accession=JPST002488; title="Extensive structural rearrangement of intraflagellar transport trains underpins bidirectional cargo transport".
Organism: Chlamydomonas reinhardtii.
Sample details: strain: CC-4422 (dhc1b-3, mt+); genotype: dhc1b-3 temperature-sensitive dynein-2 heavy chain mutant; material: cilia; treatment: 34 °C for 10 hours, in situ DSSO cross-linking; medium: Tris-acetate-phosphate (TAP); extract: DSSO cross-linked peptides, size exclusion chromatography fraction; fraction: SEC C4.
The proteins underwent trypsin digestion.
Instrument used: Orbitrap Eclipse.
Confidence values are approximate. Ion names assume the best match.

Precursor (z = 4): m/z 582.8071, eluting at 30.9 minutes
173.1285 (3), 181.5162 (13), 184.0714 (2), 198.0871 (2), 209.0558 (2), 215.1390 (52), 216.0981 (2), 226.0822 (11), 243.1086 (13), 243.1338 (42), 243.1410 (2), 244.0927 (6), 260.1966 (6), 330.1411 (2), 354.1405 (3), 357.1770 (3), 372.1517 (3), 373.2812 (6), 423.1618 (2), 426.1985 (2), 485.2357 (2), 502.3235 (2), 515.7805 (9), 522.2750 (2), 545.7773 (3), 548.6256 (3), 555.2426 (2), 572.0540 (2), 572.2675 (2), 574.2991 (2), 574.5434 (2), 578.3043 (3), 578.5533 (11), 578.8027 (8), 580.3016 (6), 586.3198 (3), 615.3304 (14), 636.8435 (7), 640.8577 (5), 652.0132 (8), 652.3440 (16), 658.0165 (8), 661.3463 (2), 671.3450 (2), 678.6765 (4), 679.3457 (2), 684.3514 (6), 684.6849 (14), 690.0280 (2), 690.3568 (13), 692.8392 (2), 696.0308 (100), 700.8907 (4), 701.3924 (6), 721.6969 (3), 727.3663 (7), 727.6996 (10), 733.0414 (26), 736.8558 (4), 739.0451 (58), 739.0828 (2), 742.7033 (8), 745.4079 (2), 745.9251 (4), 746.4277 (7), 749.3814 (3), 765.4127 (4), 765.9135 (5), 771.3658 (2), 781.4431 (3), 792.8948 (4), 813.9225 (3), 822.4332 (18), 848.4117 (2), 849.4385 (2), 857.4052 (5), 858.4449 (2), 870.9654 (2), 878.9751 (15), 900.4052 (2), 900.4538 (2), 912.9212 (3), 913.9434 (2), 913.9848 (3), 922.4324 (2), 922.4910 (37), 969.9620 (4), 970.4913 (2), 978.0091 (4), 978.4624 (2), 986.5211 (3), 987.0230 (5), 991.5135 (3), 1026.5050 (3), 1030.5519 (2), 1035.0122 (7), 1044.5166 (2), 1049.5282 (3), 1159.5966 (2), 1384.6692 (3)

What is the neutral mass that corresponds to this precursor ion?
In daltons, 2327.199, from (m/z − 1.00728) × 4.

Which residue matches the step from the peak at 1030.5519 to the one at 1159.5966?
The two peaks differ by 129.0447; this matches glutamate (E), residue mass 129.0426.

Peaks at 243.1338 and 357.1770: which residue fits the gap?
The difference is 114.0432, which corresponds to asparagine (N), residue mass 114.0429.

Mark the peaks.
198.09 -> int. QS-H2O, 215.14 -> a2, 216.10 -> int. QS, 226.08 -> int. EN-H2O, 243.11 -> int. NQ, 243.13 -> b2, 244.09 -> int. EN, 260.20 -> y2, 330.14 -> int. NQS, 354.14 -> int. ENQ-H2O, 357.18 -> b3, 372.15 -> int. ENQ, 373.28 -> y3, 485.24 -> b4, 502.32 -> y4, 515.78 -> y8++, 522.28 -> y17++++, 548.63 -> y13+++, 555.24 -> b5-NH3, 572.27 -> b5, 578.30 -> precursor-H2O++++, 578.55 -> precursor-NH3++++, 578.80 -> precursor-NH3++++ isotope, 580.30 -> y9++, 586.32 -> y14+++, 615.33 -> y15+++, 636.84 -> y10++, 658.02 -> y16+++, 696.03 -> y17+++, 700.89 -> y11++, 701.39 -> y11++ isotope, 739.05 -> y18+++, 745.41 -> y6, 765.41 -> y12++, 765.91 -> y12++ isotope, 813.92 -> y13-NH3++, 822.43 -> y13++, 878.98 -> y14++, 913.94 -> b15++, 913.98 -> y15-NH3++, 922.49 -> y15++, 969.96 -> b16-NH3++, 978.01 -> y16-NH3++, 978.46 -> b16++, 986.52 -> y16++, 987.02 -> y16++ isotope, 1026.51 -> b17-NH3++, 1030.55 -> y8, 1035.01 -> b17++, 1159.60 -> y9

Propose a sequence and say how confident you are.
IENQSLNEKIEERNEELLK
P(correct): 99%